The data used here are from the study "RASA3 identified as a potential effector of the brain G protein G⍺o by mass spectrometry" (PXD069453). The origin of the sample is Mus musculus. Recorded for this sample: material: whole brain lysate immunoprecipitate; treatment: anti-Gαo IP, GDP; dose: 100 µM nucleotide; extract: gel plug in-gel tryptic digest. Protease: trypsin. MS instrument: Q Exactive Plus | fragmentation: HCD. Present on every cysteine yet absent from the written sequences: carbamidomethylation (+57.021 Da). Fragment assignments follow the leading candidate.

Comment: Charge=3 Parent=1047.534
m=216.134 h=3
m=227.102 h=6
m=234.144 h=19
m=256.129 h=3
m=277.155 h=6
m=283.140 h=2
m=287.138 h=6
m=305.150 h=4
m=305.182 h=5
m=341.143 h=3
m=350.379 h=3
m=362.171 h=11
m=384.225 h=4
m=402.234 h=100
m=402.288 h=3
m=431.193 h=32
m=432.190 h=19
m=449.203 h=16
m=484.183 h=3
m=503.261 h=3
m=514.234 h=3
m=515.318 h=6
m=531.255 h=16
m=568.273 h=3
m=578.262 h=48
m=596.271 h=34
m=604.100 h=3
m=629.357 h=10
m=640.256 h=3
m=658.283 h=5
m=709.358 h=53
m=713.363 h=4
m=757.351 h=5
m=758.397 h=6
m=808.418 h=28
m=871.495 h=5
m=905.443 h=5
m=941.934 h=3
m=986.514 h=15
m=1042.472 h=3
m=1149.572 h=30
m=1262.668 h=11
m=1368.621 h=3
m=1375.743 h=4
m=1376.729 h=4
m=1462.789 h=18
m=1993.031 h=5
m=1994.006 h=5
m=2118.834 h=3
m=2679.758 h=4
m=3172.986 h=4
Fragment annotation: 216.134 y2-H2O | 227.102 internal-PE | 234.144 y2 | 256.129 internal-PAS | 277.155 a2 | 287.138 b2-H2O | 305.150 b2 | 305.182 y3 | 341.143 internal-NPE | 362.171 b3 | 384.225 y4-H2O | 402.234 y4 | 431.193 b4-H2O | 432.190 internal-PGYN | 449.203 b4 | 515.318 y5 | 531.255 internal-PGYNV | 568.273 a5 | 578.262 b5-H2O | 596.271 b5 | 629.357 y6 | 658.283 internal-PEPGYN | 709.358 b6 | 758.397 y7 | 808.418 b7 | 871.495 y8 | 905.443 b8-NH3 | 986.514 y9 | 1149.572 y10 | 1262.668 y11 | 1375.743 y12 | 1462.789 y13 | 1993.031 y18
Possible identities:
1. (+42.01)-VYGSFLVNPEPGYNVSLLYDLENLPASK (90%)
Modifications: acetylation on the N-terminus
Share of listed intensity explained: 90%
Bond coverage: 19 of 27
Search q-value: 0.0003
Source protein: Actin-related protein 2/3 complex subunit 2 (Arpc2, Q9CVB6)
Protein positions: 79-106
Precursor neutral mass: 3139.580 Da
Order not shown by the fragments: V1-Y2, N8-E10, P11-V15, S27-K28